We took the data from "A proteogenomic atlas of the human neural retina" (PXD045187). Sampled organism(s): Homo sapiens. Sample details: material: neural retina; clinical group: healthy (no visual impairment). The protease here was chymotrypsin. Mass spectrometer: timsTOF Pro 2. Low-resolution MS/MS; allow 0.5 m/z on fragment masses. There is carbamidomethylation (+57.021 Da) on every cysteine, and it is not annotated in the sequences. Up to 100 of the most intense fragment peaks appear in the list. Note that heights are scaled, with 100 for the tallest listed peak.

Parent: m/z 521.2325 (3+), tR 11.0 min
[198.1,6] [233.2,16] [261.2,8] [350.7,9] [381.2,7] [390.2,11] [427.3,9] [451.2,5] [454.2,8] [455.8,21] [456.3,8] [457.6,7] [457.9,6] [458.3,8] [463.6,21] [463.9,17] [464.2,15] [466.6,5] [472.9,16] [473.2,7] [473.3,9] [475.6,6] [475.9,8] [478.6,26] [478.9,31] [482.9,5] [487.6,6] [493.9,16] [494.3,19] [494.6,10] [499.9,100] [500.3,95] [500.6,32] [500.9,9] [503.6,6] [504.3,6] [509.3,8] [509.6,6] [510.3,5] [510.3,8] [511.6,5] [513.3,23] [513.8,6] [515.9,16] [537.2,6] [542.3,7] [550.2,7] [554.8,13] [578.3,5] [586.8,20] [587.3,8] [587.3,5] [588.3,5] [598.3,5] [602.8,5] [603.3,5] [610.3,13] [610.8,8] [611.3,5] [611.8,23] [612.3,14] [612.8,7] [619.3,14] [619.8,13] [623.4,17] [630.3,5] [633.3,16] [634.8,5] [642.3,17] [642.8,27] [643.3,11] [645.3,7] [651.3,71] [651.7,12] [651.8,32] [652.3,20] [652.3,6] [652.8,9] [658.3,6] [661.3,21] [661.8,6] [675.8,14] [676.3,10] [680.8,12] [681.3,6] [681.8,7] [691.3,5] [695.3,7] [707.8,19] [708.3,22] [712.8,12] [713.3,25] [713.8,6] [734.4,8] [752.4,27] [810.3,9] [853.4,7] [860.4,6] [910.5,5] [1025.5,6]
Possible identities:
#1 M(ox)IEM(ox)DGTENKSKF, 0.99
Molecular formula: C64H104N16O25S2 | Theoretical neutral mass: 1560.6800 Da | Precursor error: -2.8 ppm | Backbone bonds with an ion: 11 of 12 | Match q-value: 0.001 | Source protein: Alpha-enolase (ENO1, P06733) | Position in protein: 94-106 | Observed mass: 1560.676 Da | Order not shown by the fragments: K12-F13
Fragment matches:
233.2: a2
261.2: b2
381.2: y3
390.2: b3
427.3: y7^2+
455.8: y8^2+
509.3: y4
513.3: y9^2+
537.2: b4
586.8: y10^2+
623.4: y5
634.8: b11^2+
651.3: y11^2+
707.8: y12^2+
752.4: y6
810.3: b7
853.4: y7
910.5: y8
1025.5: y9